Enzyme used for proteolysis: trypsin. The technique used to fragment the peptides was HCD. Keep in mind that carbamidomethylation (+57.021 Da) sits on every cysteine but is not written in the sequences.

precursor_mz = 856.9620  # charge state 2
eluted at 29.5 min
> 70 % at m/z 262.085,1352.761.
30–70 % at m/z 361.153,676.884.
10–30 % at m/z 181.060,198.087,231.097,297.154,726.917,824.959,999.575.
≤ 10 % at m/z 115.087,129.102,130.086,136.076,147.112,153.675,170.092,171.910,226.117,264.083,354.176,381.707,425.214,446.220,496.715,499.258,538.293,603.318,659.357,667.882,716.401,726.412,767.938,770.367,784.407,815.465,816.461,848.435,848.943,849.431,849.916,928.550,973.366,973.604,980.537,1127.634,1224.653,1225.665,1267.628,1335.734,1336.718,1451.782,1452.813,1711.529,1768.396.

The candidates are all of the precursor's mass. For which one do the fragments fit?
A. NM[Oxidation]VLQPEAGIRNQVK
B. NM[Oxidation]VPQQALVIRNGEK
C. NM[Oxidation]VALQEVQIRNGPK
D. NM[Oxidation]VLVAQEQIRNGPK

B, sequence NM[Oxidation]VPQQALVIRNGEK.

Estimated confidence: 99%
Marked peaks:
y1-H2O: 129.10
y1-NH3: 130.09
y1: 147.11
b2-CH4SO: 198.09
internal PQ: 226.12
b2: 262.09
b3-CH4SO: 297.15
internal PQQ: 354.18
b3: 361.15
internal PQQA: 425.21
internal PQQAL: 538.29
y5: 603.32
y12-H2O²⁺: 667.88
y12²⁺: 676.88
y6: 716.40
y13²⁺: 726.41
y13²⁺+i: 726.92
y7: 815.47
precursor-CH4SO²⁺: 824.96
precursor-NH3²⁺: 848.44
precursor-NH3²⁺+i: 848.94
y8: 928.55
y9: 999.58
y10: 1127.63
y12-NH3: 1335.73
y12: 1352.76